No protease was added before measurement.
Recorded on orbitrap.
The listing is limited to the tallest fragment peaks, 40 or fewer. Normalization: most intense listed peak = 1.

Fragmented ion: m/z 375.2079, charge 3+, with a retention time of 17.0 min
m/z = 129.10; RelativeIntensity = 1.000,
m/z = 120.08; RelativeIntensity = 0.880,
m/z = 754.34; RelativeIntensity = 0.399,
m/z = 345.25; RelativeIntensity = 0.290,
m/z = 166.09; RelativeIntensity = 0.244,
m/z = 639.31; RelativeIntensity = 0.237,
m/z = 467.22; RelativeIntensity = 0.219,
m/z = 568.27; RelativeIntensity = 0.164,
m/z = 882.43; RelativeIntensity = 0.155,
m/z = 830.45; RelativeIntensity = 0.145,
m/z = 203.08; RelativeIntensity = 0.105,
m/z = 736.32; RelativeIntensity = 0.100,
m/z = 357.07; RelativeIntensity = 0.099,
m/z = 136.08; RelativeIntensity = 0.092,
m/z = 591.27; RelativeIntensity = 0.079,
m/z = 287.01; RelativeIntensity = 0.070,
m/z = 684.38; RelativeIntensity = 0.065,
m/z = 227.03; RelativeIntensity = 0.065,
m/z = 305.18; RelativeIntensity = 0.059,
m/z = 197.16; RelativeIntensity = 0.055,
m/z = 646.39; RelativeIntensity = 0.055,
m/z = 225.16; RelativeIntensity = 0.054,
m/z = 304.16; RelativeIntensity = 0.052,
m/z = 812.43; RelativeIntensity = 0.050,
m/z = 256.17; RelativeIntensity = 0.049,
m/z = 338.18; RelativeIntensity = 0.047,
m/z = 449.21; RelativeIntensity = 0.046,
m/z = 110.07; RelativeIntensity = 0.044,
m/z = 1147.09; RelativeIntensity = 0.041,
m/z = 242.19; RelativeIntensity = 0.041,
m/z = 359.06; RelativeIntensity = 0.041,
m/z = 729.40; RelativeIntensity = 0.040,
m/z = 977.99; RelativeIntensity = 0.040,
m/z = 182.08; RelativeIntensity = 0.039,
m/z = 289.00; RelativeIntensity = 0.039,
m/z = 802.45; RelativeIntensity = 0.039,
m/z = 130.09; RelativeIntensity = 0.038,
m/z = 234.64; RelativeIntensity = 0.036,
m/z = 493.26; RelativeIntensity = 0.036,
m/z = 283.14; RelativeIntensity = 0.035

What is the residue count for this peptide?
9 residues long.

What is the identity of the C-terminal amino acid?
Tyrosine (Y)

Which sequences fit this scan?
#1 KLKDATERY (0.99)

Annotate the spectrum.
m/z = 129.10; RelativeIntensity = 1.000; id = ?,
m/z = 120.08; RelativeIntensity = 0.880; id = ?,
m/z = 754.34; RelativeIntensity = 0.399; id = y6,
m/z = 345.25; RelativeIntensity = 0.290; id = ?,
m/z = 166.09; RelativeIntensity = 0.244; id = ?,
m/z = 639.31; RelativeIntensity = 0.237; id = y5,
m/z = 467.22; RelativeIntensity = 0.219; id = y3,
m/z = 568.27; RelativeIntensity = 0.164; id = y4,
m/z = 882.43; RelativeIntensity = 0.155; id = y7,
m/z = 830.45; RelativeIntensity = 0.145; id = ?,
m/z = 203.08; RelativeIntensity = 0.105; id = ?,
m/z = 736.32; RelativeIntensity = 0.100; id = y6-H2O,
m/z = 357.07; RelativeIntensity = 0.099; id = ?,
m/z = 136.08; RelativeIntensity = 0.092; id = imm. Y,
m/z = 591.27; RelativeIntensity = 0.079; id = ?,
m/z = 287.01; RelativeIntensity = 0.070; id = ?,
m/z = 684.38; RelativeIntensity = 0.065; id = ?,
m/z = 227.03; RelativeIntensity = 0.065; id = ?,
m/z = 305.18; RelativeIntensity = 0.059; id = ?,
m/z = 197.16; RelativeIntensity = 0.055; id = ?,
m/z = 646.39; RelativeIntensity = 0.055; id = ?,
m/z = 225.16; RelativeIntensity = 0.054; id = b2-NH3,
m/z = 304.16; RelativeIntensity = 0.052; id = ?,
m/z = 812.43; RelativeIntensity = 0.050; id = ?,
m/z = 256.17; RelativeIntensity = 0.049; id = ?,
m/z = 338.18; RelativeIntensity = 0.047; id = y2,
m/z = 449.21; RelativeIntensity = 0.046; id = y3-H2O,
m/z = 110.07; RelativeIntensity = 0.044; id = ?,
m/z = 1147.09; RelativeIntensity = 0.041; id = ?,
m/z = 242.19; RelativeIntensity = 0.041; id = b2,
m/z = 359.06; RelativeIntensity = 0.041; id = ?,
m/z = 729.40; RelativeIntensity = 0.040; id = ?,
m/z = 977.99; RelativeIntensity = 0.040; id = ?,
m/z = 182.08; RelativeIntensity = 0.039; id = y1,
m/z = 289.00; RelativeIntensity = 0.039; id = ?,
m/z = 802.45; RelativeIntensity = 0.039; id = ?,
m/z = 130.09; RelativeIntensity = 0.038; id = ?,
m/z = 234.64; RelativeIntensity = 0.036; id = b4-NH3²⁺,
m/z = 493.26; RelativeIntensity = 0.036; id = ?,
m/z = 283.14; RelativeIntensity = 0.035; id = ?

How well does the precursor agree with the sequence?
theoretical_mz=375.2084; error=-1.3 ppm.

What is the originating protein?
Microtubule-actin cross-linking factor 1, isoforms 1/2/3/4/5 (MACF1, Q9UPN3), residues 3972 to 3980.

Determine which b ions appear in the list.
b2.